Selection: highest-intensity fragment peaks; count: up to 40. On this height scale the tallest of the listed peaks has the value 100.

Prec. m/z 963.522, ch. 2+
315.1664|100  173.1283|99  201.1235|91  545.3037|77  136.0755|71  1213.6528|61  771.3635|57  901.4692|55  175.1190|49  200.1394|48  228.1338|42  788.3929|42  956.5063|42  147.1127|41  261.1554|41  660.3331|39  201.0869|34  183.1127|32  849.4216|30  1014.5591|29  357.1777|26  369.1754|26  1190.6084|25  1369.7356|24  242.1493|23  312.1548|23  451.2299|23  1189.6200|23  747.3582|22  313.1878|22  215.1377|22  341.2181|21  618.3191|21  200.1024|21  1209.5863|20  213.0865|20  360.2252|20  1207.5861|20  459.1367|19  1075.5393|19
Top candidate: SLNIEGVAQLIQDGQVNK 0.99
Modifications: none
Elemental formula: C82H140N24O29
Calculated mass: 1925.0218 Da
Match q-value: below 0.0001
Neutral mass: 1925.029 Da
Residues whose order the peaks leave open: S1-L2, I4-E5, G6-V7, A8-Q9, G14-Q15
Fragment annotation: 147.1127 -> y1, 173.1283 -> a2, 183.1127 -> b2-H2O, 200.1024 -> internal AQ, 200.1394 -> internal LN-CO, 201.1235 -> b2, 228.1338 -> internal LN, 242.1493 -> internal QL, 261.1554 -> y2, 313.1878 -> internal AQL, 315.1664 -> b3, 341.2181 -> internal LNI, 357.1777 -> internal NIE, 360.2252 -> y3, 545.3037 -> y5, 660.3331 -> y6, 771.3635 -> y7-NH3, 788.3929 -> y7, 901.4692 -> y8, 1014.5591 -> y9, 1213.6528 -> y11, 1369.7356 -> y13

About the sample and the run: The sample derives from Schistosoma mansoni. The sample: material: male head; time: adult, 45 days after mouse infection; sex: male. The sample was digested using trypsin.